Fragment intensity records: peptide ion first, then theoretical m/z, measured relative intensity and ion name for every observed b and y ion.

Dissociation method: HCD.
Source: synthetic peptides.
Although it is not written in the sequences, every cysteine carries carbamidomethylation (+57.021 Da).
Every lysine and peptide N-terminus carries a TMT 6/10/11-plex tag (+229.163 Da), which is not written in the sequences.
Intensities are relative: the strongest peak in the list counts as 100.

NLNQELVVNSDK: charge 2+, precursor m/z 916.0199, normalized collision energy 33
{344.213, 38} b1, {376.276, 100} y1, {457.297, 23} b2, {491.303, 8} y2, {571.340, 23} b3
{578.335, 15} y3, {692.378, 38} y4, {699.399, 15} b4, {791.446, 38} y5, {828.441, 38} b5
{890.514, 23} y6, {941.525, 31} b6, {1003.599, 15} y7, {1040.594, 31} b7, {1132.641, 8} y8
{1139.662, 15} b8, {1374.743, 8} y10, {1455.764, 15} b11

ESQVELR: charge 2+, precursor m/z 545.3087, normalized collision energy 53
{175.119, 100} y1, {288.203, 66} y2, {359.213, 41} b1, {417.246, 4} y3, {446.245, 51} b2
{516.314, 5} y4, {574.303, 85} b3, {644.373, 2} y5, {673.372, 11} b4, {731.405, 5} y6
{802.414, 3} b5

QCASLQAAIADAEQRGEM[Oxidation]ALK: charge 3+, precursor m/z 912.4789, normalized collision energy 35
{358.229, 88} b1, {376.276, 100} y1, {489.360, 38} y2, {518.259, 50} b2, {560.397, 38} y3
{589.297, 50} b3, {676.329, 62} b4, {689.372, 88} y10^2+, {789.413, 50} b5, {893.496, 12} y6
{917.471, 75} b6, {921.970, 25} b15^2+, {988.508, 50} b7, {1015.002, 25} b17^2+, {1059.545, 62} b8
{1172.630, 38} b9, {1189.604, 25} y20^2+, {1243.667, 25} b10, {1358.694, 88} b11, {1558.773, 12} b13

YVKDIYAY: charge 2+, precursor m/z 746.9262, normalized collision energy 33
{182.081, 2} y1, {253.118, 2} y2, {393.234, 9} b1, {482.797, 100} b4^2+, {492.302, 5} b2
{539.339, 38} b5^2+, {620.871, 65} b6^2+, {656.389, 47} b7^2+, {964.587, 3} b4, {1001.551, 3} y6
{1077.671, 2} b5, {1100.619, 4} y7

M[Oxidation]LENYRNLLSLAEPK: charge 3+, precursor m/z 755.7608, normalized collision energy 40
{237.168, 3} y2^2+, {376.276, 16} y1, {377.206, 3} b1, {473.328, 100} y2, {490.290, 2} b2
{602.371, 9} y3, {619.332, 2} b3, {673.408, 16} y4, {685.422, 2} y10^2+, {733.375, 4} b4
{740.395, 1} b10^2+, {766.954, 1} y11^2+, {786.492, 7} y5, {823.975, 5} y12^2+, {832.456, 7} b12^2+
{873.524, 13} y6, {888.496, 4} y13^2+, {896.439, 1} b5, {945.038, 5} y14^2+, {986.608, 8} y7
{1099.692, 2} y8, {1213.735, 2} y9, {1889.069, 3} y14, {1889.999, 2} b14

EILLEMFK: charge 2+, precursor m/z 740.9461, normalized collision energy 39
{359.213, 100} b1, {376.276, 45} y1, {472.297, 76} b2, {523.344, 38} y2, {585.381, 77} b3
{654.385, 42} y3, {698.465, 39} b4, {783.427, 40} y4, {827.508, 54} b5, {896.511, 35} y5
{958.548, 20} b6, {1009.595, 26} y6, {1105.616, 7} b7, {1122.679, 15} y7

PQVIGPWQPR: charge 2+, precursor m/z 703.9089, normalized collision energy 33
{175.119, 25} y1, {272.172, 43} y2, {400.230, 9} y3, {455.282, 67} b2, {554.350, 84} b3
{667.434, 100} b4, {683.362, 28} y5, {724.456, 84} b5, {740.384, 74} y6, {853.468, 67} y7
{952.536, 28} y8, {1007.588, 33} b7, {1080.595, 15} y9, {1135.646, 38} b8